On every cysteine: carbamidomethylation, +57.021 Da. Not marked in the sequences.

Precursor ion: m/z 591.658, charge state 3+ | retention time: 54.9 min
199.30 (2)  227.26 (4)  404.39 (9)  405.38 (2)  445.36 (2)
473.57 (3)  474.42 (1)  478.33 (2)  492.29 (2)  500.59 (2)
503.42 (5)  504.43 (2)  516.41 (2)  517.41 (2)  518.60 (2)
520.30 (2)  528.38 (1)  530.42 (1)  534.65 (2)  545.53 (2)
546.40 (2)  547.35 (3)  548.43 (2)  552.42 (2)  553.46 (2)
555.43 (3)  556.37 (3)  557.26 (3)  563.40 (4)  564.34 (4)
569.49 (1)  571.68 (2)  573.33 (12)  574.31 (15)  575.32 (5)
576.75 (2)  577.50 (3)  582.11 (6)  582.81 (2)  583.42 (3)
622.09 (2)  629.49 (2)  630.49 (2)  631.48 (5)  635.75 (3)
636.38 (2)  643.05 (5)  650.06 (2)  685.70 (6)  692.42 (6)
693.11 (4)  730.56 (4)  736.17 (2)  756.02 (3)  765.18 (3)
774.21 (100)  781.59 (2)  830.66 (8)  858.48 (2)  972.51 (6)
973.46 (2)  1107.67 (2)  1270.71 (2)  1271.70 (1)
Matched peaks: y13^2+ (774.21), y4 (404.39), y14^2+ (830.66), b11^2+ (685.70), y12^2+ (692.42), y5 (503.42), y11^2+ (643.05), b2 (227.26), a2 (199.30), b10 (1270.71), y4 isotope (405.38), y5 isotope (504.43), b10 isotope (1271.70)
Candidate: ILYVDFLDKYVTAGR
Reliability: 98%
Alternative assignments: n/a
Cleavages seen: 6 of 14; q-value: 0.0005; Protein's organism: Chlamydomonas reinhardtii; Measured neutral mass: 1771.952 Da; Order not fixed by the main ion series: D5-Y10, T12-R15

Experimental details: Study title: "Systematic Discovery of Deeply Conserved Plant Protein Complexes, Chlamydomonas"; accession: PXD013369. Taxon: Chlamydomonas reinhardtii. Experimental condition: run type: fraction series; material: whole cells; fraction: 50. The peptides result from digestion with trypsin. Ions fragmented via CID. Fragments were measured at unit resolution, so match them within 0.5 m/z.